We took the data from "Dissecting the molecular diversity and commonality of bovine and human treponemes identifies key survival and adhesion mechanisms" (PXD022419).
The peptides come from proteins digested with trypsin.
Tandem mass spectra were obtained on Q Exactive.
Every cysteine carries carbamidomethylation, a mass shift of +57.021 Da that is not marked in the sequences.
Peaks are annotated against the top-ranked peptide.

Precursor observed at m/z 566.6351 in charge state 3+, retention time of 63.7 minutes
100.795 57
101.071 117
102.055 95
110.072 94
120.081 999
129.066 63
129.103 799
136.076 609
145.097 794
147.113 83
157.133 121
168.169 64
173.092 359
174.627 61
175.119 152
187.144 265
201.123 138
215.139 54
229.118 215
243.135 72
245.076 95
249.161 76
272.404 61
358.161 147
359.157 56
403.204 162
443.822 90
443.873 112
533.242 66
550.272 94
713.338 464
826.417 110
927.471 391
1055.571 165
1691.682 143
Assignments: 403.204 y4, 550.272 y5, 713.338 y6, 826.417 y7, 927.471 y8, 1055.571 y9, 173.092 b2, 533.242 y5-NH3, 145.097 a2, 187.144 internal TL-CO, 201.123 internal LD-CO, 215.139 internal TL, 229.118 internal LD, 243.135 internal EI, 245.076 internal DE, 358.161 internal LDE, 102.055 immonium E, 120.081 immonium F, 136.076 immonium Y
Call: TALDEIKTLYFGNRG
Confidence in the match: 99%
Could also be: nothing close
Modifications: none
Chemical formula: C76H120N20O24
Calculated mass: 1696.8784 Da
Explained intensity: 71%
Bonds covered: 7 of 14